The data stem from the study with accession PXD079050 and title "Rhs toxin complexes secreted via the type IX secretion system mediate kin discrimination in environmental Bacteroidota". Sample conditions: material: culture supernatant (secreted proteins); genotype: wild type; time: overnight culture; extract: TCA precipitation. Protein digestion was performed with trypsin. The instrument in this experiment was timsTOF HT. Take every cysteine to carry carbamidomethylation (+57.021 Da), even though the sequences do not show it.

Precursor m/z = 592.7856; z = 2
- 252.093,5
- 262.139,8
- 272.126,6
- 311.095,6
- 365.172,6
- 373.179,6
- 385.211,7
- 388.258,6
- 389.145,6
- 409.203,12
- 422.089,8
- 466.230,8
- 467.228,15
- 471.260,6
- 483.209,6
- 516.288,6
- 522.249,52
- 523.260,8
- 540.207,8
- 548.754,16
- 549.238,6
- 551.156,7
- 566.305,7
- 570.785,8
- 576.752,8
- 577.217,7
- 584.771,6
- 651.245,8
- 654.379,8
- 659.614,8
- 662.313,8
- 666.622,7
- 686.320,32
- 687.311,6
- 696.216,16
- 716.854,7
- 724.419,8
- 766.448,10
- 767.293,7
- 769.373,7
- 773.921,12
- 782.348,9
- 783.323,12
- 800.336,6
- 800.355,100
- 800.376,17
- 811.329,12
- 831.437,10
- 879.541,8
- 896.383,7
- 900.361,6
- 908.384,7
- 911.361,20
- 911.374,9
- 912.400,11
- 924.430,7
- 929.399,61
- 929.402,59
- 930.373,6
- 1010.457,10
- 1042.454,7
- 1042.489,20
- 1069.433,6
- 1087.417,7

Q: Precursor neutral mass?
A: From (m/z − 1.00728) × 2 we get 1183.557 Da.

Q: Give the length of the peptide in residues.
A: 11 residues.

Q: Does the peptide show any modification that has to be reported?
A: No, nothing to report.

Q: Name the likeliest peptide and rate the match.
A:
1. AAIENYGGFDK (99%)

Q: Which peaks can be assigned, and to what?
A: y2 at 262.14, b4 at 385.21, y3 at 409.20, y4 at 466.23, y5 at 523.26, y10-NH3^2+ at 548.75, b6 at 662.31, y6 at 686.32, y7-H2O at 782.35, y7-NH3 at 783.32, y7 at 800.36, y8-H2O at 911.37, y8 at 929.40, y9 at 1042.49

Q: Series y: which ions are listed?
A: y2, y3, y4, y5, y6, y7, y8 and y9.